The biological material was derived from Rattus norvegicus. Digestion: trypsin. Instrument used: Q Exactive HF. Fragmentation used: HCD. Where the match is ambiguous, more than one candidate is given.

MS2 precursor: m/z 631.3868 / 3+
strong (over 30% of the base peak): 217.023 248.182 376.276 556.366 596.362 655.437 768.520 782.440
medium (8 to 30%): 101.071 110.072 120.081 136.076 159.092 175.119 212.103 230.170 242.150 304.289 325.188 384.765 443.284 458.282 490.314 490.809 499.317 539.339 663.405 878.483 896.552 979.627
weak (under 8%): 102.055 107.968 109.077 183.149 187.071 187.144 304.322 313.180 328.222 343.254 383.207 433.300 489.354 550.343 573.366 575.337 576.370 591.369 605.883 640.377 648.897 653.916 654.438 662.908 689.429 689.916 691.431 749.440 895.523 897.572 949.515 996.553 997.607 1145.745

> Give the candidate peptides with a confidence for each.
(tmt)-AAALVLQTIWGYK(tmt)
Confidence in the match: 99%
Also possible: n/a

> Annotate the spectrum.
376.276 y1
539.339 y2
596.362 y3
782.440 y4
895.523 y5
443.284 b3
556.366 b4
655.437 b5
768.520 b6
383.207 y4-NH3²⁺
979.627 b8-H2O
242.150 LQ internal
101.071 Q immonium
136.076 Y immonium
159.092 W immonium
230.170 cleaved tag

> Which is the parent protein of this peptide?
Catenin delta 1 (Ctnnd1, A0ABK0LIE1), residues 821 to 833.

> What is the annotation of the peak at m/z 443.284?
The peak at m/z 443.284 is b3: the first 3 residues (AAA), charge 1+.